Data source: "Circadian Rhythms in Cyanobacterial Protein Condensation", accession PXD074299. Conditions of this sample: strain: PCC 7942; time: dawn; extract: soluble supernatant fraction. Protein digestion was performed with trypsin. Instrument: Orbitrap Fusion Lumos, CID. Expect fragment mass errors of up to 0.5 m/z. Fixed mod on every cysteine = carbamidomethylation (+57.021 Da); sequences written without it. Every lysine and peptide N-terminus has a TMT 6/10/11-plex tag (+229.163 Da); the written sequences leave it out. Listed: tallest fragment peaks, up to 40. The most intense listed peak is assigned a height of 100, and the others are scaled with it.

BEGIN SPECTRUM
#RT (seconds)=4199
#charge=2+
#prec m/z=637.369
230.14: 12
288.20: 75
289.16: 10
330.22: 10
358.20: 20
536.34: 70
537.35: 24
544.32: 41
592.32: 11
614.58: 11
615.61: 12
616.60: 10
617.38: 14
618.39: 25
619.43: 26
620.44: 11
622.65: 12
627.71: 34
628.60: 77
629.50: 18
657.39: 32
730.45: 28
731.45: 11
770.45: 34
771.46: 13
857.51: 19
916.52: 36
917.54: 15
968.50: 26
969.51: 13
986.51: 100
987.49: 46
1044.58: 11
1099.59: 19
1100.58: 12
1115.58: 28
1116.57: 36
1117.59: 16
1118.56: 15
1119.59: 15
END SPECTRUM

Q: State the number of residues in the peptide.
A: It has 9 residues.

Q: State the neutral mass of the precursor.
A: 1272.723 Da, which is the difference m/z − 1.00728 multiplied by 2.

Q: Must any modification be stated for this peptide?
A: Negative.

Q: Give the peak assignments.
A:
| m/z | ion |
|---|---|
| 288.20 | y2 +LR |
| 617.38 | y5 +LSE |
| 730.45 | y6 +I |
| 916.52 | y8 +GE |
| 358.20 | b1 +Q |
| 544.32 | b3 +GE |
| 657.39 | b4 +I |
| 770.45 | b5 +L |
| 857.51 | b6 +S |
| 986.51 | b7 +E |
| 1099.59 | b8 +L |
| 968.50 | b7-H2O |
| 330.22 | a1 |
| 628.60 | precursor-H2O^2 |
| 731.45 | y6+i |
| 771.46 | b5+i |
| 917.54 | y8+i |
| 987.49 | b7+i |
| 1100.58 | b8+i |

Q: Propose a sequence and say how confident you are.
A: QGEILSELR
Est. probability: 0.99
Runners-up: none in contention

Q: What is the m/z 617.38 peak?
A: The signal at m/z 617.38 is annotated y5: the last 5 residues (LSELR), charge 1+.

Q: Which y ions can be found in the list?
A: y2, y5, y6 and y8.

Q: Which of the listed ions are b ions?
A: b1, b3, b4, b5, b6, b7 and b8.